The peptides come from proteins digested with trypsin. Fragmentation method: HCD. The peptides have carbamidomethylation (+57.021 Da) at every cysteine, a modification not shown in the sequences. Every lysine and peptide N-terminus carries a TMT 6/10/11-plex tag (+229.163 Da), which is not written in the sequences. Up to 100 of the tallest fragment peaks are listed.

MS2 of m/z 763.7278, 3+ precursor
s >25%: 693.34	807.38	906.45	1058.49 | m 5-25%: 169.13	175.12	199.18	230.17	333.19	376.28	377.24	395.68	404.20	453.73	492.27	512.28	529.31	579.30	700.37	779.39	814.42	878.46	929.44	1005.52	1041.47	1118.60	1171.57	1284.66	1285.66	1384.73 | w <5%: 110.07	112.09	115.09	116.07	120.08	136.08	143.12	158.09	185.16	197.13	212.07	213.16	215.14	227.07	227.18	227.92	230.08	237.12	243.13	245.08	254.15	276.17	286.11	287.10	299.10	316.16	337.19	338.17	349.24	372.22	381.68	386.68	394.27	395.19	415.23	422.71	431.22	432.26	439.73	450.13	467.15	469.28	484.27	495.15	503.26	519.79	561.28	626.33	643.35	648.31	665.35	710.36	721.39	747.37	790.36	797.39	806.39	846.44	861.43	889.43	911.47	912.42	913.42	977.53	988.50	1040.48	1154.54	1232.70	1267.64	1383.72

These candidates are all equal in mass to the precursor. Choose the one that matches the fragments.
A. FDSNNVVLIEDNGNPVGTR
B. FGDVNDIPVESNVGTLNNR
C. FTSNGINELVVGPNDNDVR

A
Matched b and y ions: 21 for A, 2 for B and 4 for C.

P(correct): 0.99
Fragment annotation: y(1) 175.12, y(2) 276.17, y(3) 333.19, y(4) 432.26, y(5) 529.31, y(6) 643.35, y(7) 700.37, y(8) 814.42, y(9) 929.44, y(10) 1058.49, y(11) 1171.57, y(12) 1284.66, y(13) 1383.72, b(1) 377.24, b(2) 492.27, b(3) 579.30, b(4) 693.34, b(5) 807.38, b(6) 906.45, b(7) 1005.52, b(8) 1118.60, y(1)-NH3 158.09, y(3)-NH3 316.16, y(4)-NH3 415.23, y(5)-NH3 512.28, y(6)-NH3 626.33, y(8)-NH3 797.39, y(9)-NH3 912.42, y(10)-H2O 1040.48, y(10)-NH3 1041.47, y(11)-NH3 1154.54, y(12)-NH3 1267.64, b(3)-H2O 561.28, b(5)-NH3 790.36, b(6)-NH3 889.43, b(7)-NH3 988.50, a(1) 349.24, a(4) 665.35, a(5) 779.39, a(6) 878.46, a(7) 977.53, internal PV-CO 169.13, internal VL-CO 185.16, internal PV 197.13, internal LI-CO 199.18, internal VL 213.16, internal IE-CO 215.14, internal ED-H2O 227.07, internal LI 227.18, internal DN 230.08, internal IE 243.13, internal ED 245.08, internal PVG 254.15, internal NGN 286.11, internal DNG 287.10, immonium R-NH3 112.09, immonium F 120.08, tag ion 230.17, y(12) iso1 1285.66, y(13) iso1 1384.73